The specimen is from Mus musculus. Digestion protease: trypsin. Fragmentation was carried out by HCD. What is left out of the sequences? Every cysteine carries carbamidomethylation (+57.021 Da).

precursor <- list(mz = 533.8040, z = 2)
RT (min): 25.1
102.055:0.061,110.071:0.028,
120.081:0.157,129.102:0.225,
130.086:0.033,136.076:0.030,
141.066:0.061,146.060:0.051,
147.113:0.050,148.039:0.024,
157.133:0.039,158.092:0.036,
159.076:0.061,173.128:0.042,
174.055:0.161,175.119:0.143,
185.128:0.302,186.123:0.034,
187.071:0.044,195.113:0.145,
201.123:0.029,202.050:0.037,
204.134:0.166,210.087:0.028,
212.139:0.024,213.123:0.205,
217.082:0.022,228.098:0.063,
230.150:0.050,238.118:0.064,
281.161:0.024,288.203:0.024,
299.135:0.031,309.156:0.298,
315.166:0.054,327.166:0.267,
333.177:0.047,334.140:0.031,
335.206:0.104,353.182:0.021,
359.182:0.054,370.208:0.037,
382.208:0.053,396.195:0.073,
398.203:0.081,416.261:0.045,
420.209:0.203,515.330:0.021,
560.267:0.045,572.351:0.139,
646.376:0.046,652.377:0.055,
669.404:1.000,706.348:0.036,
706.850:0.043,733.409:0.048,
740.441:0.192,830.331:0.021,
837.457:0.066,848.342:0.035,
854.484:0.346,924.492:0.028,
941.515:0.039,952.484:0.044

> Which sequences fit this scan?
(+26)-VSNAPGVQIR
Chance of being right: 90%

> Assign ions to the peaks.
669.404 is y6+; 854.484 is y8+; 185.128 is a2+; 309.156 is b3-H2O+; 327.166 is b3+; 213.123 is b2+; 740.441 is y7+; 195.113 is b2-H2O+; 175.119 is y1+; 572.351 is y5+; 335.206 is y6++; 398.203 is b4+; 837.457 is y8-NH3+; 652.377 is y6-NH3+; 382.208 is int(PGVQ); 416.261 is y3+; 941.515 is y9+; 370.208 is a4+; 158.092 is y1-NH3+; 924.492 is y9-NH3+; 288.203 is y2+; 515.330 is y4+

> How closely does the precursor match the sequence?
The expected m/z is 533.8038, making the error +0.3 ppm.